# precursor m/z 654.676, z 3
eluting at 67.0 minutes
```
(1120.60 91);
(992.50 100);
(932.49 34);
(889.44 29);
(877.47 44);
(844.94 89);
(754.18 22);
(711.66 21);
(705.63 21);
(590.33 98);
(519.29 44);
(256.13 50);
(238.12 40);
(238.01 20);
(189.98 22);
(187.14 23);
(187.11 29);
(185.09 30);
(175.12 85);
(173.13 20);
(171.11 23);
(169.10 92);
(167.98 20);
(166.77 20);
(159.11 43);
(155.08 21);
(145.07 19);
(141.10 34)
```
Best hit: VSSPAADTLKDSSLAGSLSR [0.90]
Modifications: none | Calculated monoisotopic mass: 1961.0065 Da | Matched intensity: 67% | Bonds covered: 8 of 19 | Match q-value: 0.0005 | Order taken from the database: V1-S2, P4-L9, S12-L14, G16-S19
Peak annotations:
* 159.11 = a2+
* 169.10 = b2-H2O+
* 175.12 = y1+
* 185.09 = int(SP)
* 187.11 = b2+
* 256.13 = b3-H2O+
* 519.29 = y5+
* 590.33 = y6+
* 844.94 = y17++
* 877.47 = y9+
* 992.50 = y10+
* 1120.60 = y11+

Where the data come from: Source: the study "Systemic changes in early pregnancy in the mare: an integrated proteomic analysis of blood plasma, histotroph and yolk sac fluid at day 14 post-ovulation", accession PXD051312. Source organism: Equus caballus. Protease: trypsin. The fragments were produced by HCD.